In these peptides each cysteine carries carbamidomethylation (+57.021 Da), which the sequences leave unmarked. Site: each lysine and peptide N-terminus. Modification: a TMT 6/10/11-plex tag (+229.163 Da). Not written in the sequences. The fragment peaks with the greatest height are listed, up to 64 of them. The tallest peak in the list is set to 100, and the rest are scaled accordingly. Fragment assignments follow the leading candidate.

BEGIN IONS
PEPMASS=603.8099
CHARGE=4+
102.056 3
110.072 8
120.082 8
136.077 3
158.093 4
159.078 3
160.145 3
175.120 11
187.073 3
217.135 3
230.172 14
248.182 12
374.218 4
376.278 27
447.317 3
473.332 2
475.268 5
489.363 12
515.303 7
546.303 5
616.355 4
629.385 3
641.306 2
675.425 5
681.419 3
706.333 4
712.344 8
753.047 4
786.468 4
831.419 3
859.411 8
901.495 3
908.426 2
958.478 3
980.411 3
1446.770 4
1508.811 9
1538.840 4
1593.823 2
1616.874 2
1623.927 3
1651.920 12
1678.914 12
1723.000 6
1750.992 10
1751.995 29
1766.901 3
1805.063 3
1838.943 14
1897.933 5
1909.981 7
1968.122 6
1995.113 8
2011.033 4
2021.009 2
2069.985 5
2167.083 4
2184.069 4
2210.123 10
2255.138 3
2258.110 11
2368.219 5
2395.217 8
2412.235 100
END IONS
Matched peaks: none made
Leading candidate: no confident match

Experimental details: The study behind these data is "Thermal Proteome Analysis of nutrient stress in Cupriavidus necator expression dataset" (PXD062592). organism=Cupriavidus necator H16. Conditions of this sample: strain: H16; material: cells. The peptides come from proteins digested with trypsin. The instrument in this experiment was Q Exactive. Fragments with a clear isotope pattern were recalculated as singly charged ions.